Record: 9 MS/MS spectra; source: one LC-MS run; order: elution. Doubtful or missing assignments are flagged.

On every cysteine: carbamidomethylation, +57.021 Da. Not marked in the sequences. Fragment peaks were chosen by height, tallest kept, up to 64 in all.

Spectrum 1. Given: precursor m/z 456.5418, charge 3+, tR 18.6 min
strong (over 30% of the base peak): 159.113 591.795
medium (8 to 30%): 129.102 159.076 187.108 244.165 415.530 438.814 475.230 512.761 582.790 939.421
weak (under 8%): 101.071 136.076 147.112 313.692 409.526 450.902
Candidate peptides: unknown
Observed mass: 1366.604 Da

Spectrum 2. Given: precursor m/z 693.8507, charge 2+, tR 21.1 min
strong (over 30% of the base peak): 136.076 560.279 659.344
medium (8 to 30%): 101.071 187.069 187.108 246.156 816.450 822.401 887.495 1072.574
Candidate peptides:
#1 GEQGGAAGQASVVQK: 90%
Calculated monoisotopic mass: 1385.6899 Da
Mass error: -2.2 ppm
Observed mass: 1385.687 Da
Residues whose order the peaks leave open: G1-E2, G4-A6, G8-K15
Peak labels: 101.071 is imm. Q, 187.069 is b2, 816.450 is y8, 887.495 is y9, 1072.574 is y12

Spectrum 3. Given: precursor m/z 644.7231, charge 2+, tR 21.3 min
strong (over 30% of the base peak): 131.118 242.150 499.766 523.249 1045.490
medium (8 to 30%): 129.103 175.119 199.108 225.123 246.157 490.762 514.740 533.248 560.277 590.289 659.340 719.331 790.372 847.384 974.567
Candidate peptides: unidentified
Observed mass: 1287.432 Da

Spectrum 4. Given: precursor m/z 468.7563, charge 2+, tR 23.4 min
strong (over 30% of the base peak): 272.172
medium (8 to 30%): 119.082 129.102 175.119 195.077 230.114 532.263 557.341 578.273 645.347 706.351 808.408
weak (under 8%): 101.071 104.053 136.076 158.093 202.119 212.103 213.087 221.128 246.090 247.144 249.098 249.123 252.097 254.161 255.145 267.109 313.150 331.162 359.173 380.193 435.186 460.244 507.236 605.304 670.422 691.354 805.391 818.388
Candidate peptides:
#1 KYIGNWR: 90%
Calculated monoisotopic mass: 935.4977 Da
Mass error: +0.3 ppm
Observed mass: 935.498 Da
Residues whose order the peaks leave open: G4-W6
Peak labels: 136.076 is imm. Y, 158.093 is y1-NH3, 175.119 is y1, 460.244 is p-NH3^2, 532.263 is y4, 645.347 is y5, 808.408 is y6

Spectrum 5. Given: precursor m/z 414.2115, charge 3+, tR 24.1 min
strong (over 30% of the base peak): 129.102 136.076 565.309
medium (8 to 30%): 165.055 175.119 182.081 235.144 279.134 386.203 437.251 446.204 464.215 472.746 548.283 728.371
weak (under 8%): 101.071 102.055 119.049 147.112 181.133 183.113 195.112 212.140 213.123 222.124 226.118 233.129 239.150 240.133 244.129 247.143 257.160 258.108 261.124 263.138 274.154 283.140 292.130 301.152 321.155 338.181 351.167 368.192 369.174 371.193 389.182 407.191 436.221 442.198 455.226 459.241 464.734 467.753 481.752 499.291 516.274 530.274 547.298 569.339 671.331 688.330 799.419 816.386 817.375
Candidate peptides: unidentified
Observed mass: 1239.613 Da

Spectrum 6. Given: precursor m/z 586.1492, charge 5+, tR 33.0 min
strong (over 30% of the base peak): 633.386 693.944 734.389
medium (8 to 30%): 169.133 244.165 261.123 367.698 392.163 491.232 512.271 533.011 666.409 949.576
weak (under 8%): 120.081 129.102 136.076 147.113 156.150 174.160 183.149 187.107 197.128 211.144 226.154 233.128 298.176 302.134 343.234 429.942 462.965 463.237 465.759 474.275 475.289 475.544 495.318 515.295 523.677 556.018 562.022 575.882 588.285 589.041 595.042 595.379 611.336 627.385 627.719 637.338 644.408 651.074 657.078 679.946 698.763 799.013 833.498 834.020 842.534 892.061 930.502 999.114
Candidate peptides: no confident match
Observed mass: 2925.710 Da

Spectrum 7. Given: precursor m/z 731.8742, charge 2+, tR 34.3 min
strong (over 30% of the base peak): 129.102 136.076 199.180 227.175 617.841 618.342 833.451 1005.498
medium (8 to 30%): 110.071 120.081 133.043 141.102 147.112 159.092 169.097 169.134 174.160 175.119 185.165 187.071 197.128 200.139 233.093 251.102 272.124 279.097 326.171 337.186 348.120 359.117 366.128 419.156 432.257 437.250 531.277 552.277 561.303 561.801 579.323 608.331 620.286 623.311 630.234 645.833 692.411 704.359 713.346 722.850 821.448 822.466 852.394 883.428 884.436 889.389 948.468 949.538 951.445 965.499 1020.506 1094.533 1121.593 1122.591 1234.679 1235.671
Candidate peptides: no peptide assigned
Observed mass: 1461.734 Da
Some peaks fit a peptide that may have been co-isolated: LIIGDKEIFGISR (2+), giving 175.119 is y1, 227.175 is b2, 432.257 is y4, 579.323 is y5, 692.411 is y6, 821.448 is y7, 1121.593 is y10, 1234.679 is y11

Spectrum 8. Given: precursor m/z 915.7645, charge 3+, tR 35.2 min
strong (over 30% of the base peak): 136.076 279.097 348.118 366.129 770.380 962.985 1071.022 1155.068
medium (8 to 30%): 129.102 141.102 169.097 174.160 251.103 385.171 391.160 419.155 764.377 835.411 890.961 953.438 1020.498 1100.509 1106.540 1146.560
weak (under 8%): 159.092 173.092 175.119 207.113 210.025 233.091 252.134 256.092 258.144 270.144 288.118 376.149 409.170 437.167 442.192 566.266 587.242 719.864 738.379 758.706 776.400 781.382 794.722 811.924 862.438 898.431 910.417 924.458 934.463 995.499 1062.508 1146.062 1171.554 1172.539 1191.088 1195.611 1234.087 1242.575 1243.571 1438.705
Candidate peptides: unknown
Observed mass: 2744.272 Da

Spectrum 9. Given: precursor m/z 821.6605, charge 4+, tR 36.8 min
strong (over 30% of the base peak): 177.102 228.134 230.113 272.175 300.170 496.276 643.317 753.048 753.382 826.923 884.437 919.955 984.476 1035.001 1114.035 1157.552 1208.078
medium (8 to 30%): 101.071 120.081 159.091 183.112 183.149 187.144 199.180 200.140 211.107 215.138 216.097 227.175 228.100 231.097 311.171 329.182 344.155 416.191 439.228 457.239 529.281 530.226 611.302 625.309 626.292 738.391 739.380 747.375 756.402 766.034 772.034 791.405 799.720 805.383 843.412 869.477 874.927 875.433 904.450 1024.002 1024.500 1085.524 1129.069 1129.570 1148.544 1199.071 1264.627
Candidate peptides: none found
Observed mass: 3282.613 Da

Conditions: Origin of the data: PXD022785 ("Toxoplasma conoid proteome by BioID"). The sample comes from Toxoplasma gondii RH. The sample: strain: RH Δku80 TATi; material: tachyzoites; treatment: biotin; dose: 150 µM; time: 24 h; medium: ED1 medium in human foreskin fibroblasts; extract: streptavidin pulldown. The protein sample was treated with trypsin for digestion. The instrument used was Q Exactive.